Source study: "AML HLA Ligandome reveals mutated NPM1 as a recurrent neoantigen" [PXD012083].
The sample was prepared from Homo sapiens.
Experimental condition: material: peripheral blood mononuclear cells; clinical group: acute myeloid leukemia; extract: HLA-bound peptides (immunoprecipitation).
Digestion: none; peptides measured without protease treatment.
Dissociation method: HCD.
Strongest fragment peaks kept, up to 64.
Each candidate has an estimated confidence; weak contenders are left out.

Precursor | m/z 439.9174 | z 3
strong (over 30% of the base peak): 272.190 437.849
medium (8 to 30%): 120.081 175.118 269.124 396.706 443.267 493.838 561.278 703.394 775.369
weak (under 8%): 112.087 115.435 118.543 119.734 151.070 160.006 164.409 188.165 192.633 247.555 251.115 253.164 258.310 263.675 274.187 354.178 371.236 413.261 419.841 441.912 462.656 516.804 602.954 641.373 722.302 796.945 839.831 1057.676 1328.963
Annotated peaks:
- y4 2+, 272.190
- b7, 775.369
- y1, 175.118
- b2-NH3, 269.124
- b5, 561.278
- y8 2+, 443.267
- F immonium, 120.081
- y9 2+, 516.804
- y3-NH3, 413.261
- y2, 274.187
- y4-NH3 2+, 263.675
- y5-NH3, 641.373
- R-NH3 immonium, 112.087
Best match: ERFAGVDIRVR, secure, 99%
Formula: C57H96N20O16
Monoisotopic mass: 1316.7313 Da
Explained intensity: 56%
Source protein: Small ribosomal subunit protein uS9 (RPS16, P62249)
Protein positions: 61-71
Protein's organism: Homo sapiens
Residues whose order the peaks leave open: E1-R2, A4-G5, V6-D7, I8-R9